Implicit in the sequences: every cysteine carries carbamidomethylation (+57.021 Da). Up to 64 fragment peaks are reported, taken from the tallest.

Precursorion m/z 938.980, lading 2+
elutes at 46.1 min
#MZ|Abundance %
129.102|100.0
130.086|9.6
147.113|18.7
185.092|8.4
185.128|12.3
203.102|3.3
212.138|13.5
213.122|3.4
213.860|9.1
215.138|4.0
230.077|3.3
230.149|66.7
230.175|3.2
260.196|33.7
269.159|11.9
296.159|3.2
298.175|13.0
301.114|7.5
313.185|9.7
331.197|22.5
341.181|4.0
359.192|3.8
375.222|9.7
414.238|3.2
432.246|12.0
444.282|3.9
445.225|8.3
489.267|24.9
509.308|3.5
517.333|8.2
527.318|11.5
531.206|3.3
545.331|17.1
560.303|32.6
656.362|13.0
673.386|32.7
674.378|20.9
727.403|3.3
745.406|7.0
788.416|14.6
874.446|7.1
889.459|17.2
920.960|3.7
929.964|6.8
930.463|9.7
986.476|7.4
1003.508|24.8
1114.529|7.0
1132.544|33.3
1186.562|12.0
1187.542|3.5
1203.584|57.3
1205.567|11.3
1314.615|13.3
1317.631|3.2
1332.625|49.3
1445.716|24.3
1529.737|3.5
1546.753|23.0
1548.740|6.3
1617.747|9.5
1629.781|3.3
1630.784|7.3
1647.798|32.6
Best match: TKTTLEAENTDLANDLK
Confidence: confident, 99%
Modifications: none
Theoretical neutral mass: 1875.9426 Da
Explained intensity: 92%
Backbone bonds with an ion: 15 of 16
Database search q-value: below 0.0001
Taxon: Dreissena polymorpha
Observed mass: 1875.945 Da
Residues the ladder does not order: T1-K2
Marked peaks: {"129.10": "y(1)-H2O", "130.09": "y(1)-NH3", "147.11": "y(1)", "185.09": "internal TT-H2O", "185.13": "internal LA", "203.10": "internal TT", "212.14": "b(2)-H2O", "213.12": "b(2)-NH3", "215.14": "internal TL", "230.08": "internal ND", "230.15": "b(2)", "260.20": "y(2)", "301.11": "internal AND", "313.19": "b(3)-H2O", "331.20": "b(3)", "375.22": "y(3)", "414.24": "b(4)-H2O", "432.25": "b(4)", "444.28": "internal KTTL", "445.23": "internal TTLE", "489.27": "y(4)", "517.33": "a(5)", "527.32": "b(5)-H2O", "545.33": "b(5)", "560.30": "y(5)", "656.36": "b(6)-H2O", "673.39": "y(6)", "674.38": "b(6)", "727.40": "b(7)-H2O", "745.41": "b(7)", "788.42": "y(7)", "874.45": "b(8)", "889.46": "y(8)", "929.96": "precursor-H2O^2", "930.46": "precursor-NH3^2", "986.48": "y(9)-NH3", "1003.51": "y(9)", "1114.53": "y(10)-H2O", "1132.54": "y(10)", "1186.56": "b(11)-H2O", "1187.54": "b(11)-NH3", "1203.58": "y(11)", "1314.62": "y(12)-H2O", "1332.63": "y(12)", "1445.72": "y(13)", "1529.74": "y(14)-NH3", "1546.75": "y(14)", "1617.75": "b(15)", "1629.78": "y(15)-H2O", "1630.78": "y(15)-NH3", "1647.80": "y(15)"}

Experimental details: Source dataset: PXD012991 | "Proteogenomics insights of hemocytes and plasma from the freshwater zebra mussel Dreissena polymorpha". The sample derives from Dreissena polymorpha. The enzyme used for digestion was trypsin. The instrument in this experiment was Q Exactive.